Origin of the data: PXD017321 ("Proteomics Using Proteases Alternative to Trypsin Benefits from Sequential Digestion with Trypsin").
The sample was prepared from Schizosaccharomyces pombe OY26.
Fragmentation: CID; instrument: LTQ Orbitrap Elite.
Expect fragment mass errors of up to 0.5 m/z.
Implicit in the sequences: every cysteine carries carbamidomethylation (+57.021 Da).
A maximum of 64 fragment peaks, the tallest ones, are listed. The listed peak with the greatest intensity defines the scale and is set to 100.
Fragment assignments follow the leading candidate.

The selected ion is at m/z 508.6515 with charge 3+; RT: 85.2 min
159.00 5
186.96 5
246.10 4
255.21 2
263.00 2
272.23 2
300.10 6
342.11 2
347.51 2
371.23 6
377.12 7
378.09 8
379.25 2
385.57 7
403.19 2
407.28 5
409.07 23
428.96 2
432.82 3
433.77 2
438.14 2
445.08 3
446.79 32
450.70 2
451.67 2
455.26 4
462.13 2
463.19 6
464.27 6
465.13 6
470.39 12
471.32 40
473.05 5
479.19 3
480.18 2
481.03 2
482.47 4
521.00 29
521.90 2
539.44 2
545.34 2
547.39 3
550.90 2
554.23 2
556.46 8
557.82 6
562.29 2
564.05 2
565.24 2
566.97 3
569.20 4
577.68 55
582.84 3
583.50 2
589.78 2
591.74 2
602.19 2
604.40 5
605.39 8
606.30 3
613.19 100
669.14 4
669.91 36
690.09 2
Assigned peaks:
ion	m/z
a2+	159.00
b2+	186.96
b3+	300.10
b4+	371.23
y10+++	409.07
y11+++	446.79
y12+++	470.39
y7++	471.32
y8++	521.00
y9++	577.68
y10++	613.19
y11++	669.91
Best match: DALALVKRIQQRI (confidence 99%)
Monoisotopic mass: 1522.9307 Da | Mass error: +1.3 ppm | Share of listed intensity explained: 67% | Bonds covered: 6 of 12 | Source protein: Probable proteasome subunit beta type-6 (pam1, Q9UQY2) | Residues: 64-76 | Species: Schizosaccharomyces pombe | Stretches of unproven order: K7-I13